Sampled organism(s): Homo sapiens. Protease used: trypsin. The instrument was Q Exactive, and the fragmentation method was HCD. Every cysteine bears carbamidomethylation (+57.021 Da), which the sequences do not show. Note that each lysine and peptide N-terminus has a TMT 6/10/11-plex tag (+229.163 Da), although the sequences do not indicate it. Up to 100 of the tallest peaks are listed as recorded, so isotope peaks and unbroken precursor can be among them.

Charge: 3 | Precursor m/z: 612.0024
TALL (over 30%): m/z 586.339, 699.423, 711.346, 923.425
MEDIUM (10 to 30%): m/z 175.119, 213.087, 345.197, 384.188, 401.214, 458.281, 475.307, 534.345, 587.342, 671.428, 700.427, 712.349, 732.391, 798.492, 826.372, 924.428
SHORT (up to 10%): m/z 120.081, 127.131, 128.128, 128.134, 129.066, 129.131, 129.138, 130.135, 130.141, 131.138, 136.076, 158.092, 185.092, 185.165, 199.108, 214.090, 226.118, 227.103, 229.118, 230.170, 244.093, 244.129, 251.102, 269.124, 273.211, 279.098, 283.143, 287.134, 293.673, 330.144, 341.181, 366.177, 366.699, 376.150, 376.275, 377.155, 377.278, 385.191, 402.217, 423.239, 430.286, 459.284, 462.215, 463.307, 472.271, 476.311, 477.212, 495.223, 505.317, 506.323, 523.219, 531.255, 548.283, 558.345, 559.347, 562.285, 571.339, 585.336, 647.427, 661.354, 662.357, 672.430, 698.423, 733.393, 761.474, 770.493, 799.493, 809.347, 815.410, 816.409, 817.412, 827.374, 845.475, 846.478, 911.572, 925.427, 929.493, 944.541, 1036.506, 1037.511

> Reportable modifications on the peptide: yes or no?
No, nothing to report.

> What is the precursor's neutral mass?
M = (m/z − 1.00728) × 3 = 1832.985 Da.

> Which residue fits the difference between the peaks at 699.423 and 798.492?
The spacing comes out at 99.069. That corresponds to valine (V), residue mass 99.068.

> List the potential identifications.
DLQLVLPDYFPER
Certainty: 0.99
Other contenders: none

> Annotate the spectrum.
175.119	y1
401.214	y3
548.283	y4
711.346	y5
826.372	y6
923.425	y7
462.215	y7 2+
1036.506	y8
345.197	b1
458.281	b2
586.339	b3
699.423	b4
798.492	b5
911.572	b6
158.092	y1-NH3
287.134	y2-NH3
384.188	y3-NH3
531.255	y4-NH3
809.347	y6-NH3
430.286	a2
558.345	a3
671.428	a4
770.493	a5
185.092	internal PD-CO
199.108	internal PE-CO
213.087	internal PD
227.103	internal PE
251.102	internal DY-CO
279.098	internal DY
376.150	internal PDY
523.219	internal PDYF
120.081	immonium F
136.076	immonium Y
230.170	tag ion
127.131	reporter
128.128	reporter
128.134	reporter
129.131	reporter
129.138	reporter
130.135	reporter
130.141	reporter
131.138	reporter
214.090	internal PD isotope
377.155	internal PDY isotope
385.191	y3-NH3 isotope
402.217	y3 isotope
459.284	b2 isotope
559.347	a3 isotope
587.342	b3 isotope
672.430	a4 isotope
700.427	b4 isotope
712.349	y5 isotope
799.493	b5 isotope
827.374	y6 isotope
924.428	y7 isotope
925.427	y7 2nd isotope
1037.511	y8 isotope
Another precursor seems to contribute: NSMVALVENLASK [z=3] - y1 376.275, y2 463.307, y3 534.345, b3 562.285, y4 647.427, b4 661.354, b5 732.391, y5 761.474, b6 845.475, b7 944.541